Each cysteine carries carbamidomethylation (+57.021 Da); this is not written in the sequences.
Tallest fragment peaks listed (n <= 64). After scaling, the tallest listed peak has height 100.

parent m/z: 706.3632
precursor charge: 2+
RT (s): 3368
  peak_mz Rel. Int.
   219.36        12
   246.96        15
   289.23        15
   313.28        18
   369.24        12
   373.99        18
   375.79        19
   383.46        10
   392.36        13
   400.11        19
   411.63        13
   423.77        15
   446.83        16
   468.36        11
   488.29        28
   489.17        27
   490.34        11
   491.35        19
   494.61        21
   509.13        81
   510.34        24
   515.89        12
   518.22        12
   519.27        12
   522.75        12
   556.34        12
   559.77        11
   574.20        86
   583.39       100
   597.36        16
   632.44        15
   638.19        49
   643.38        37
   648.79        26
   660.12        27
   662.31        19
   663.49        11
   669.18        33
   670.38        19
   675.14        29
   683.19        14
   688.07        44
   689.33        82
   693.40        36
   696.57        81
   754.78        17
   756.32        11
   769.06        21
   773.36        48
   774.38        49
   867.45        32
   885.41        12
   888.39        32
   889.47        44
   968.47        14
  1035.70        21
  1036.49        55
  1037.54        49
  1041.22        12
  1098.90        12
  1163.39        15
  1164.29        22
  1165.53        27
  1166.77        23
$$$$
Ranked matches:
1. FVEFDMK(+6)PVCK(+6), probability 99%
Mods: a heavy SILAC label on K7 and a heavy SILAC label on K11; Molecular formula: C52[13C]12H98N14O17S2; Calculated mass: 1410.7078 Da; Matched intensity: 27%; Cleavages seen: 6 of 10; Observed mass: 1410.712 Da; Order not fixed by the main ion series: F1-V2, P8-K11
Identified fragments:
| m/z | ion |
|---|---|
| 509.13 | y4 |
| 643.38 | y5 |
| 774.38 | y6 |
| 889.47 | y7 |
| 1036.49 | y8 |
| 1165.53 | y9 |
| 583.39 | y9^2 |
| 246.96 | b2 |
| 638.19 | b5 |
| 885.41 | b7-H2O |

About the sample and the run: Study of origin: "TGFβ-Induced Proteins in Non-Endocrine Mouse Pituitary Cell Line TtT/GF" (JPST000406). The biological source of the sample is Mus musculus. Sample conditions: strain: TtT/GF; material: cultured cells; silac mix: vehicle (light) and SB431542 TGFβ receptor I inhibitor (heavy); fraction: fraction 11. Proteolysis: trypsin. Acquisition was done on LTQ Orbitrap. The fragment scans are low resolution (about ±0.5 m/z).